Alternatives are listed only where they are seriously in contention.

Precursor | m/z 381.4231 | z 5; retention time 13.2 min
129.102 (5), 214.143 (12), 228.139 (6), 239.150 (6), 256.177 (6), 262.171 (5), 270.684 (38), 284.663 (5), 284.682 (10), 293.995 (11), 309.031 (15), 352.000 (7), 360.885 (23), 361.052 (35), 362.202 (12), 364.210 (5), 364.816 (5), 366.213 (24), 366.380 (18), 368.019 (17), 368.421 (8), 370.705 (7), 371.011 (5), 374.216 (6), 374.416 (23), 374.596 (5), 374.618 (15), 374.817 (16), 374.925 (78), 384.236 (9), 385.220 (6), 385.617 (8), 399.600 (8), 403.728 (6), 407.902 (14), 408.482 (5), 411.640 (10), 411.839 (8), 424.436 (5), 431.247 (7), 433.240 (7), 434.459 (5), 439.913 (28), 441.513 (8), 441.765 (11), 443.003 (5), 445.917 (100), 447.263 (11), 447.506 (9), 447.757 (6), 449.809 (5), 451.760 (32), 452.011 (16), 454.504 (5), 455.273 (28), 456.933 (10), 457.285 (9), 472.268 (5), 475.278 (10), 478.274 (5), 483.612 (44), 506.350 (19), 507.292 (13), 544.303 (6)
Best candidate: VRQAINSGKPKPPPATKN (confident, 99%)
PTMs: none
Monoisotopic mass: 1902.0799 Da
Intensity explained: 30%
Bonds covered: 9 of 17
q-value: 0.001
Protein: Uncharacterized protein (CHLRE_01g028850v5, A8HQC6)
Location: 101-118
Taxon: Chlamydomonas reinhardtii
Cleavage: one end was not made by the enzyme
Peak assignments: 445.917 y13 3+, 483.612 y14 3+, 455.273 b4, 407.902 y12 3+, 507.292 y15 3+, 362.202 y3, 284.682 b5 2+, 475.278 y9 2+, 384.236 b3, 433.240 y4, 228.139 b4 2+, 239.150 b2-NH3, 256.177 b2, 385.220 b7 2+

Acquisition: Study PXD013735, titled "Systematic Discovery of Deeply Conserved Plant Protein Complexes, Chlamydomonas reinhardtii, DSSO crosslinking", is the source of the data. The origin of the sample is Chlamydomonas reinhardtii. Sample conditions: run type: fraction series; strain: UTEX 90; material: whole-cell native extract; treatment: DSSO crosslinking (0.5 mM, 1 hour); extract: size exclusion chromatography fraction of native extract; fraction: SEC fraction 14. The enzyme used for digestion was chymotrypsin. Spectra were recorded on Orbitrap Fusion Lumos using CID fragmentation.